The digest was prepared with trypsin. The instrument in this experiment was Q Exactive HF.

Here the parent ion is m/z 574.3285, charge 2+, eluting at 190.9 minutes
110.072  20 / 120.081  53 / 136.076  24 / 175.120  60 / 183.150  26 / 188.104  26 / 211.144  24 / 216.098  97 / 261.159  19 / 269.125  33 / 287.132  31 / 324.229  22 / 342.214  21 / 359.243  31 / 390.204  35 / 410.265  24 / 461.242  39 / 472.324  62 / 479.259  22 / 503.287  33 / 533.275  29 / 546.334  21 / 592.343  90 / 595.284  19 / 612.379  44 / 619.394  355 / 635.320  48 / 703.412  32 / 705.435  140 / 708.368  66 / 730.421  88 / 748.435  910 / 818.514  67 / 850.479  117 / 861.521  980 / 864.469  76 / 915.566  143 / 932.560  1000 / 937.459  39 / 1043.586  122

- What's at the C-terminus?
  The residue is arginine (R).

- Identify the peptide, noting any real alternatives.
  NTAIEFLLAR
ID confidence: very strong

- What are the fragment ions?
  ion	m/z
imm(F)	120.081
y(1)	175.120
a(2)	188.104
b(2)	216.098
internal FL	261.159
b(3)-H2O	269.125
b(3)	287.132
y(3)-NH3	342.214
y(3)	359.243
internal IEF	390.204
internal AIEF	461.242
y(4)	472.324
internal IEFL	503.287
y(5)	619.394
y(6)-H2O	730.421
y(6)	748.435
y(7)	861.521
y(8)	932.560

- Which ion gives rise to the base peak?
  The ion y(8) gives the peak at m/z 932.560; it corresponds to the last 8 residues (AIEFLLAR), charge 1+.

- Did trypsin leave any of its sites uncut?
  None.

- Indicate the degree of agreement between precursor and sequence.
  We calculate m/z 574.3271, so the error is +2.4 ppm.

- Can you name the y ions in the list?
  y1, y3, y4, y5, y6, y7 and y8.